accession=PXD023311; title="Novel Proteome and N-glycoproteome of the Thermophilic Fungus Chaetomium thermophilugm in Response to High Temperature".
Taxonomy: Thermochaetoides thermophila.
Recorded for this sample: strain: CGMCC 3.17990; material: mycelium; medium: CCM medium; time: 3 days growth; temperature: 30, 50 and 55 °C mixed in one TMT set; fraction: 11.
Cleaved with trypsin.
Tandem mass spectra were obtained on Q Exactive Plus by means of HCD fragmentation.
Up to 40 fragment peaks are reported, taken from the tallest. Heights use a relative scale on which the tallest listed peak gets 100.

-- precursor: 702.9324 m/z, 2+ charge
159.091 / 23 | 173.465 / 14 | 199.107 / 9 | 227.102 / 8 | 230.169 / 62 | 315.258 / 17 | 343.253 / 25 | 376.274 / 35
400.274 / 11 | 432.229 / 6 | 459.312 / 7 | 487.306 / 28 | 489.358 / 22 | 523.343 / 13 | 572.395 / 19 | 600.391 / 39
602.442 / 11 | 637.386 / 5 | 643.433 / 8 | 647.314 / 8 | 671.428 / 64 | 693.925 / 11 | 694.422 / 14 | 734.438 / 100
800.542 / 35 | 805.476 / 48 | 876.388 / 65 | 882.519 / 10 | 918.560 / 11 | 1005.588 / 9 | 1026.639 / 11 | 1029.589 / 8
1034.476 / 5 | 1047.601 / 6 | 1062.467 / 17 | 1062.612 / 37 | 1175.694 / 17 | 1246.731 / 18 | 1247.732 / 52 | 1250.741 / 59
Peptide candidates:
- [TMT6plex]-LGSIAPNFK[TMT6plex] (almost certain)
Mods: a TMT 6/10/11-plex tag on the N-terminus and a TMT 6/10/11-plex tag on K9; Chemical formula: C60[13C]8H111N13[15N]2O16; Error: -2.8 ppm; Matched intensity: 60%; Bonds covered: 8 of 8; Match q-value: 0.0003; From protein: Putative mitochondrial peroxiredoxin prx1 protein (CTHT_0047710, G0SAT5)
Peak assignments: 376.27 y_1+, 523.34 y_2+, 637.39 y_3+, 734.44 y_4+, 805.48 y_5+, 918.56 y_6+, 1005.59 y_7+, 1062.61 y_8+, 343.25 b_1+, 400.27 b_2+, 487.31 b_3+, 600.39 b_4+, 671.43 b_5+, 882.52 b_7+, 1029.59 b_8+, 315.26 a_1+, 459.31 a_3+, 572.40 a_4+, 643.43 a_5+, 693.93 p-H2O++, 694.42 p-NH3++, 230.17 tag ion